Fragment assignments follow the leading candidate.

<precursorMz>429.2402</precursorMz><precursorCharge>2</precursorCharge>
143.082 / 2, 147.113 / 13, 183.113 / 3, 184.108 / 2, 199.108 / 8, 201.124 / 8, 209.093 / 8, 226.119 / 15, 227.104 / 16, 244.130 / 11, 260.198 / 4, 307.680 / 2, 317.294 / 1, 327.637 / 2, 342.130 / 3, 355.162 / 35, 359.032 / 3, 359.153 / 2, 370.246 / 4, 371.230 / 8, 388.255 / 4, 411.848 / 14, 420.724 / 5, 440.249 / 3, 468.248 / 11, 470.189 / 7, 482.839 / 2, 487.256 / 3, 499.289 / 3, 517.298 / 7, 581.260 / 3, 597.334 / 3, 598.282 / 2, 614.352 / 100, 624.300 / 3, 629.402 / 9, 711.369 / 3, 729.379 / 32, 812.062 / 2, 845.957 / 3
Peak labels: y1 at 147.113, b2-H2O at 226.119, b2-NH3 at 227.104, b2 at 244.130, y2 at 260.198, y5^2 at 307.680, internal-DPE at 342.130, internal-PEQ at 355.162, y3-H2O at 370.246, y3-NH3 at 371.230, y3 at 388.255, p-NH3^2 at 420.724, internal-PEQI at 468.248, internal-DPEQ at 470.189, y4-H2O at 499.289, y4 at 517.298, b5-NH3 at 581.260, b5 at 598.282, y5 at 614.352, b6 at 711.369, y6 at 729.379
Putative IDs:
  KDPEQIK (very high)
Chemical formula: C37H64N10O13; Calculated mass: 856.4654 Da; Bonds covered: 6 of 6; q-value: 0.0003; Residues whose order the peaks leave open: none

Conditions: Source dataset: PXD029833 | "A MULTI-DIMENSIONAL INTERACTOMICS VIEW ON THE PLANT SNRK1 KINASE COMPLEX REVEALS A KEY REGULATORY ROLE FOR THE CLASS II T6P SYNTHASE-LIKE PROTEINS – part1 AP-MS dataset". Species: Arabidopsis thaliana. GSrhino tag affinity purification on IgG magnetic beads from total protein extracts (some with DSP cross-linking or digitonin, or TAP), on-bead or in-solution Trypsin/Lys-C digestion, label-free LC-MS/MS on LTQ Orbitrap Velos or Q Exactive. The digest was prepared with trypsin.